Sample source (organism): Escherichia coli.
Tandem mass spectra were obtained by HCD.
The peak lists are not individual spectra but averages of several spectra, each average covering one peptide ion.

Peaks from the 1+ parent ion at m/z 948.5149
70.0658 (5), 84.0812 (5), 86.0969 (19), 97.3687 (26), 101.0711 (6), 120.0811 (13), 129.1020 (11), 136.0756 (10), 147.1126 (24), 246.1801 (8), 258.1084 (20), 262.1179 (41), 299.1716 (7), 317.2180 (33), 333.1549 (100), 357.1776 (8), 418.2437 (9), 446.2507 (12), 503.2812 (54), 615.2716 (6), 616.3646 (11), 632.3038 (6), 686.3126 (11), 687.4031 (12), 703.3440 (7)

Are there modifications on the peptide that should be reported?
No modification to report.

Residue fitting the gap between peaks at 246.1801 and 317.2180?
Spacing 71.0379 -> alanine (A), residue mass 71.0371.

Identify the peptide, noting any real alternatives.
FNAIGEAVK, probability 0.99

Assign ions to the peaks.
147.11: y(1)
246.18: y(2)
317.22: y(3)
616.36: y(6)
687.40: y(7)
262.12: b(2)
333.15: b(3)
632.30: b(6)
703.34: b(7)
129.10: y(1)-H2O
615.27: b(6)-NH3
686.31: b(7)-NH3
258.11: int GEA
299.17: int NAI
357.18: int GEAV
84.08: K-NH3 immonium
86.10: L/I immonium
120.08: F immonium

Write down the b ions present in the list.
b2, b3, b6 and b7.

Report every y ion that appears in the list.
y1, y2, y3, y6 and y7.

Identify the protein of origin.
Protein YdgH (ydgH, P76177), residues 46 to 54.

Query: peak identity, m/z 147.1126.
That's y(1) at m/z 147.1126, in other words the last residue (K), charge 1+.